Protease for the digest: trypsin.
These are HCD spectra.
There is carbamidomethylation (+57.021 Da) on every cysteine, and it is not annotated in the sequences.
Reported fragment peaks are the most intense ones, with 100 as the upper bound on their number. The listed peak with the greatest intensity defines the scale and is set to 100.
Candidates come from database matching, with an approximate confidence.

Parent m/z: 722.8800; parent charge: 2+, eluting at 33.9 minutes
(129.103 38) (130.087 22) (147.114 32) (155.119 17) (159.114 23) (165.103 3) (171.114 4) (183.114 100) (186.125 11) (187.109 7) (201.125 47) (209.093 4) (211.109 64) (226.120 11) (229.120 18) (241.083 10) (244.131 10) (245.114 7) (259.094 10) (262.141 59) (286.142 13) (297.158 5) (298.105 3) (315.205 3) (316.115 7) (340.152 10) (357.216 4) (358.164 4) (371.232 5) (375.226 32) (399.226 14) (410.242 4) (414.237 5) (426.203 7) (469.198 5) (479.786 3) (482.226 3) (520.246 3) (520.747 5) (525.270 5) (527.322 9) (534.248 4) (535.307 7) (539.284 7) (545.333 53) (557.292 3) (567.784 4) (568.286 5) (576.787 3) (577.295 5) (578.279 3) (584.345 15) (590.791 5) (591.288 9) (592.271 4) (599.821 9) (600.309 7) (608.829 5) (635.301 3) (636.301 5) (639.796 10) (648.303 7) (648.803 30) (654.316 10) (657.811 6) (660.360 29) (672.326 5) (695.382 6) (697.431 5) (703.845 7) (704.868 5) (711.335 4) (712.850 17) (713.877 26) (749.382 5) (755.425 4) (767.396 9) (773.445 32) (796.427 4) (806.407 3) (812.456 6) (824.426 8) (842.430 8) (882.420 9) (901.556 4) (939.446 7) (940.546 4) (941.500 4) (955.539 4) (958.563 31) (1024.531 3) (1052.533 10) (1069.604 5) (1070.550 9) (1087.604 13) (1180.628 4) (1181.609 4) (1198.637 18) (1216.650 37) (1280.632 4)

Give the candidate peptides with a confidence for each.
(+42.01)-SVEEGKIDGIIDK (good)

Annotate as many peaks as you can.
[(129.103, "y1-H2O"), (130.087, "y1-NH3"), (147.114, "y1"), (171.114, "internal-GI"), (186.125, "internal-GK"), (201.125, "a2"), (211.109, "b2-H2O"), (229.120, "b2"), (241.083, "internal-EE-H2O"), (244.131, "y2-H2O"), (245.114, "y2-NH3"), (259.094, "internal-EE"), (262.141, "y2"), (286.142, "internal-IDG"), (298.105, "internal-EEG-H2O"), (316.115, "internal-EEG"), (340.152, "b3-H2O"), (357.216, "y3-H2O"), (358.164, "b3"), (375.226, "y3"), (399.226, "internal-IDGI"), (414.237, "internal-GKID"), (469.198, "b4-H2O"), (479.786, "y9++"), (527.322, "y5-H2O"), (535.307, "y10-H2O++"), (545.333, "y5"), (599.821, "y11-H2O++"), (600.309, "y11-NH3++"), (608.829, "y11++"), (654.316, "b6-H2O"), (660.360, "y6"), (672.326, "b6"), (713.877, "precursor-H2O++"), (767.396, "b7-H2O"), (773.445, "y7"), (882.420, "b8-H2O"), (939.446, "b9-H2O"), (940.546, "y9-H2O"), (958.563, "y9"), (1052.533, "b10-H2O"), (1069.604, "y10-H2O"), (1070.550, "b10"), (1087.604, "y10"), (1198.637, "y11-H2O"), (1216.650, "y11")]

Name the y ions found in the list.
y1, y2, y3, y5, y6, y7, y9, y10 and y11.

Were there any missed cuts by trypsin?
1 in total, after K6.

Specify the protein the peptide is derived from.
Synapse-associated protein 1 (SYAP1, Q96A49), residues 86 to 98.